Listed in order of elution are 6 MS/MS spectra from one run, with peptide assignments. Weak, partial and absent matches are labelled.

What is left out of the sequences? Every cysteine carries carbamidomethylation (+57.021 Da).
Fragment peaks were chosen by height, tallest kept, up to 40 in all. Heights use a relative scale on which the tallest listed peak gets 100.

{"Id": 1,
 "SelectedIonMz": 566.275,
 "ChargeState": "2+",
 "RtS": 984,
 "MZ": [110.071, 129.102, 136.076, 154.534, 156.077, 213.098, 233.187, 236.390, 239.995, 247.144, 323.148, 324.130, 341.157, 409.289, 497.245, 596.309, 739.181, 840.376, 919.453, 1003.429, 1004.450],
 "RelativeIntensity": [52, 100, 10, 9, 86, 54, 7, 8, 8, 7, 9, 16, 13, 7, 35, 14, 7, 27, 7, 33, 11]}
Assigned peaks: 110.071 [imm H], 136.076 [imm Y], 156.077 [y1], 213.098 [y2], 323.148 [y3-18], 324.130 [y3-17], 341.157 [y3], 497.245 [y5], 596.309 [y6], 840.376 [y8], 919.453 [b8], 1003.429 [y9]
ID: KYDEVGVQGH
Est. probability: 0.99
Also possible: n/a
Modifications: none | Elemental formula: C49H74N14O17 | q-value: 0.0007 | Order taken from the database: D3-E4, G6-V7

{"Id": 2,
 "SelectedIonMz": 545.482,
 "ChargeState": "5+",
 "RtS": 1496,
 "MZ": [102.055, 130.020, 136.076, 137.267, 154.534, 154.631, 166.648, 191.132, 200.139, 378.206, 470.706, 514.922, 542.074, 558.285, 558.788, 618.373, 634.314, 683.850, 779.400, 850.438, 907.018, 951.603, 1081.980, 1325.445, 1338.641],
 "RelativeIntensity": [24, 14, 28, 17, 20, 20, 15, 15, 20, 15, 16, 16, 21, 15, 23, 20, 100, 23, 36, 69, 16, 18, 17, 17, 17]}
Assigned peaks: 102.055 [imm E], 136.076 [imm Y], 200.139 [a2], 542.074 [precursor-17^5], 558.285 [b9^2], 634.314 [y11^2], 683.850 [y12^2], 779.400 [y6], 850.438 [y7]
ID: LNHKPFTYNIEVSSDKAQDVYVR
Est. probability: 0.60
Also possible: anything else (confidence 0.40)

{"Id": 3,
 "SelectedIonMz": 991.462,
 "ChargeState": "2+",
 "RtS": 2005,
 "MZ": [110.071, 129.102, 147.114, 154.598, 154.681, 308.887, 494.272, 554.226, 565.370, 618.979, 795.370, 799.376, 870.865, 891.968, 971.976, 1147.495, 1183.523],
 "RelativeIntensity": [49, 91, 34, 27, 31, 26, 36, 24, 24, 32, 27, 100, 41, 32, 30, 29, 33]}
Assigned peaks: 110.071 [imm H], 129.102 [y1-18], 147.114 [y1], 494.272 [b4], 799.376 [y6], 870.865 [y13^2], 1183.523 [b9]
ID: KIHDYDFYTPNMYFK
Est. probability: 0.90
Also possible: n/a
Modifications: none | Elemental formula: C95H128N20O25S | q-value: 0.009 | Order taken from the database: K1-I2, H3-D4, Y5-T9, P10-F14

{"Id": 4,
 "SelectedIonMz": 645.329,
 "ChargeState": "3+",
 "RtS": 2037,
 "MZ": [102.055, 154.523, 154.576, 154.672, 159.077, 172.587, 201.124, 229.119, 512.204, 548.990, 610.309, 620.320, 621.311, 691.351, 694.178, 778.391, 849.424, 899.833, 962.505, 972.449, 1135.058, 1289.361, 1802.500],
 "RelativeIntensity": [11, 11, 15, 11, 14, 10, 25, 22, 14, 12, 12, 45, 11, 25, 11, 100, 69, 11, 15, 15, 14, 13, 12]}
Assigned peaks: 102.055 [a1], 201.124 [a2], 229.119 [b2], 610.309 [b6-18], 620.320 [y6], 691.351 [y7], 778.391 [y8], 849.424 [y9], 962.505 [y10], 972.449 [b9]
ID: EVLSQAQSELASASTDVAK
Est. probability: 0.90
Also possible: n/a
Modifications: none | Elemental formula: C80H136N22O33 | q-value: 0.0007 | Source protein: ATP synthase F1 complex delta/epsilon subunit N-terminal domain-containing protein (ANN_15058, A0ABQ8SZ93) | Protein positions: 104-122 | Organism: Periplaneta americana | Order taken from the database: E1-V2, L3-E9, S14-K19

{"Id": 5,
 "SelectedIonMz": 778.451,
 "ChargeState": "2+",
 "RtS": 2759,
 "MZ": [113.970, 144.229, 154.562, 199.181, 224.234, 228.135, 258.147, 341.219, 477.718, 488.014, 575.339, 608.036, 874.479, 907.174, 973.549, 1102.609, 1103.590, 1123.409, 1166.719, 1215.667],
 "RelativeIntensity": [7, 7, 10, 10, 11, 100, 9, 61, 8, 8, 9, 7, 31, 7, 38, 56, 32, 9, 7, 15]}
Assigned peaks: 228.135 [b2], 341.219 [b3], 575.339 [y5], 874.479 [y8], 973.549 [y9], 1102.609 [y10], 1215.667 [y11]
ID: LNLIEVGELSDLLK
Est. probability: 0.90
Also possible: n/a
Modifications: none | Elemental formula: C70H122N16O23 | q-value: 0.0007 | Source protein: 39S ribosomal protein L12, mitochondrial (ANN_06132, A0ABQ8TCR8) | Protein positions: 82-95 | Organism: Periplaneta americana | Order taken from the database: L1-N2, G7-L9, S10-K14

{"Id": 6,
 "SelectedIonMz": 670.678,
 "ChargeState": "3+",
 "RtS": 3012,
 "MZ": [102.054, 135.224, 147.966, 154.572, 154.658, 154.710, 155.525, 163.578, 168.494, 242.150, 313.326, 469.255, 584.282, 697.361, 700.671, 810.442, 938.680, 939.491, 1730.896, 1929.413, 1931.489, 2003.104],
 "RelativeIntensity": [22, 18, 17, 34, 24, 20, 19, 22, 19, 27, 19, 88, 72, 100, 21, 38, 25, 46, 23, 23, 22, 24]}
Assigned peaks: 102.054 [imm E], 242.150 [internal IQ], 469.255 [y3], 584.282 [y4], 697.361 [y5], 810.442 [y6], 939.491 [y7]
ID: TAIQAEIDSAAELIDFFR
Est. probability: 0.90
Also possible: n/a
Modifications: none | Elemental formula: C90H140N22O30 | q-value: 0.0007 | Source protein: Aldehyde dehydrogenase domain-containing protein (ANN_07569, A0ABQ8T0I5) | Protein positions: 56-73 | Organism: Periplaneta americana | Order taken from the database: T1-A11, F16-R18

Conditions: Species sampled: Periplaneta americana. Brain lysate in urea/thiourea buffer, TCEP/DTT reduction, trypsin digestion, desalting; EASY-nLC 1200 with PepMap C18 50 cm column, 60 min gradient; Q Exactive Plus Orbitrap, m/z 350-2000. The sample: material: brain tissue; treatment: commercial pesticide (Laxman Rekha). Digested with trypsin. These are HCD spectra.